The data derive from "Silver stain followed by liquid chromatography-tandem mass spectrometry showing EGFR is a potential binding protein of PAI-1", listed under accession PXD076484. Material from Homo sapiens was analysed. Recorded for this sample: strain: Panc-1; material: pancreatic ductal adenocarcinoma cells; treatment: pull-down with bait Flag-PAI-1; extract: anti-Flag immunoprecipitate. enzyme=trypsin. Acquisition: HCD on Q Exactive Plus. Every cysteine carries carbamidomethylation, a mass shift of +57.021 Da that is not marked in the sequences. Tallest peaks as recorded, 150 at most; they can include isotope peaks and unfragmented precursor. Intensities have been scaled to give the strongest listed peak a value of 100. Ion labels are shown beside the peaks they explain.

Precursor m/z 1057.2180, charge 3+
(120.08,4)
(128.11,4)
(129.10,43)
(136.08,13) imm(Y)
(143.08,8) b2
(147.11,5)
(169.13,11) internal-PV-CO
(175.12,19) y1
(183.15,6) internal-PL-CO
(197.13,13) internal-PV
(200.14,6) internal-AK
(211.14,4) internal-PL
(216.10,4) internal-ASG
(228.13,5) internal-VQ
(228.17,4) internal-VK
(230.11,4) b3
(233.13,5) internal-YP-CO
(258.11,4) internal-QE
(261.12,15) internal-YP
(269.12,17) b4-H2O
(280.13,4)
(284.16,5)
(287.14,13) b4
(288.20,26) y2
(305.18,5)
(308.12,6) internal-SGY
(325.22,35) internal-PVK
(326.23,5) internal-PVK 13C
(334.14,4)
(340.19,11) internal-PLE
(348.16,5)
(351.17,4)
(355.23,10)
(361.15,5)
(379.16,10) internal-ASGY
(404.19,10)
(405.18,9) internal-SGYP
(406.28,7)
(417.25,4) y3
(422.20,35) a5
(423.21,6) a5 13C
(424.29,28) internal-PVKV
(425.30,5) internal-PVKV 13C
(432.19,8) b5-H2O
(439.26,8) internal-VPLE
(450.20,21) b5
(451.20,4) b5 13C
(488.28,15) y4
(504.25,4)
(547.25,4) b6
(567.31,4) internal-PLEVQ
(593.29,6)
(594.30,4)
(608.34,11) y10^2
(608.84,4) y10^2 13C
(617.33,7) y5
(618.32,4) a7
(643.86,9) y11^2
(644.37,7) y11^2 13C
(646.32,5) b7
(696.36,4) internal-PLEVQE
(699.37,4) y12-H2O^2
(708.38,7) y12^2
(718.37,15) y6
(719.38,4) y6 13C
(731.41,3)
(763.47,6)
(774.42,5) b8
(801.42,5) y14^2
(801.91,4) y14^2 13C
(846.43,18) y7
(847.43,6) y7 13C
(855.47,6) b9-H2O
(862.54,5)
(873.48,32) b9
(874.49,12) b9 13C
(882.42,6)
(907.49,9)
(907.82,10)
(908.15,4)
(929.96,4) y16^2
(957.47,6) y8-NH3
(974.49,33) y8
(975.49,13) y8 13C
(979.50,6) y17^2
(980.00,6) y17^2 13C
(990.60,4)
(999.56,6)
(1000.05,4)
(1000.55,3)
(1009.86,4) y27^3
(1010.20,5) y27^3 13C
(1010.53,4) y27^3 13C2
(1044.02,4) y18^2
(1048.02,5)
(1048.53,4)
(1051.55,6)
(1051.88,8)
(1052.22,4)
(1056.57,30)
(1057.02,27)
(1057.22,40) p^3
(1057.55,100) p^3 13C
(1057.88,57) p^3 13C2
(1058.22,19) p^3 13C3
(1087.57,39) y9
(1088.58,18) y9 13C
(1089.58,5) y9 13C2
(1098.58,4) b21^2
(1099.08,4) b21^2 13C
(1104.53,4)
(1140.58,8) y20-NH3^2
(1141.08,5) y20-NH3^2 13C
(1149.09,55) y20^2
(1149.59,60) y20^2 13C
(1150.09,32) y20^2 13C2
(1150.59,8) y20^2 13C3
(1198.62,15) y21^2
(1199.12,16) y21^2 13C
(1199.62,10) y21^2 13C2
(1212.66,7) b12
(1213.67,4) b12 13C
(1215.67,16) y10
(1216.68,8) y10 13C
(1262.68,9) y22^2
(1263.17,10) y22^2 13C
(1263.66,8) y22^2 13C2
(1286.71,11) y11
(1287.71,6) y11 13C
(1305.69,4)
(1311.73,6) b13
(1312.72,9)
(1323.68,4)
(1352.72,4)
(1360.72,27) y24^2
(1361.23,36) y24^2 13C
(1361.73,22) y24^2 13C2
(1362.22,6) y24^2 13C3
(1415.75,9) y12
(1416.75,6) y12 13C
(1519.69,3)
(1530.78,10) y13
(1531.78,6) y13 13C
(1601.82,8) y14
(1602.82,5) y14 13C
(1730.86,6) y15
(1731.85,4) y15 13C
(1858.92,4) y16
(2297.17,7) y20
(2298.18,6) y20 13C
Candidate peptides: {"AASGYPVKVPLEVQEADEAKLQQTEAELR": "99%"}
Chemical formula: C138H225N37O48
Calculated monoisotopic mass: 3168.6303 Da
Explained intensity: 82%
Backbone bonds with an ion: 26 of 28
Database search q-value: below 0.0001
Protein match: Valine--tRNA ligase (VARS1, P26640)
Location: 1223-1251
Species: Homo sapiens
Precursor neutral mass: 3168.632 Da
Residues whose order the peaks leave open: P10-L11